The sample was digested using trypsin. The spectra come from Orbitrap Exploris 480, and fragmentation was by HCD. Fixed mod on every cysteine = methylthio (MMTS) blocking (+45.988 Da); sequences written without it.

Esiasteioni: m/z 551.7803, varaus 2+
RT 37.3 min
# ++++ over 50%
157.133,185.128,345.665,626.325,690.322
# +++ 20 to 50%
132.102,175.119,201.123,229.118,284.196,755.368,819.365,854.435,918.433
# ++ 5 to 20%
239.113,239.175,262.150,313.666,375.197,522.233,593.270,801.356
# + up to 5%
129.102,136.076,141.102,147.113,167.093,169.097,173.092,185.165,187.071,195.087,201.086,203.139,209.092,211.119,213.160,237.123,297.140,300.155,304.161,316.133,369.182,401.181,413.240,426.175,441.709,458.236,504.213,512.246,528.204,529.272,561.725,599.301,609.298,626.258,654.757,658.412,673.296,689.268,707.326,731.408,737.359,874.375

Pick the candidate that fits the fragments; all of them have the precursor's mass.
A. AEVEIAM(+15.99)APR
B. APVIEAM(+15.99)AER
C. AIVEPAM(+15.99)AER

It's C: AIVEPAM(+15.99)AER. The number of matched b and y ions is 3 for A, 7 for B and 13 for C.

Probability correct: 99%
Peaks accounted for: internal-PA-CO at 141.102, a2 at 157.133, internal-PA at 169.097, internal-AE-CO at 173.092, y1 at 175.119, b2 at 185.128, internal-IV-CO at 185.165, internal-AE at 201.086, internal-VE-CO at 201.123, internal-IV at 213.160, internal-VE at 229.118, b3 at 284.196, y5++ at 297.140, y2 at 304.161, y6-CH4SO++ at 313.666, internal-PAM(+15.99) at 316.133, y6++ at 345.665, y3 at 375.197, y7-H2O++ at 401.181, b4 at 413.240, y4-CH4SO at 458.236, y4 at 522.233, y5-CH4SO at 529.272, y5 at 593.270, y6-CH4SO at 626.325, y6-NH3 at 673.296, y6 at 690.322, y7-CH4SO at 755.368, y7-H2O at 801.356, y7 at 819.365, y8-CH4SO at 854.435, y8 at 918.433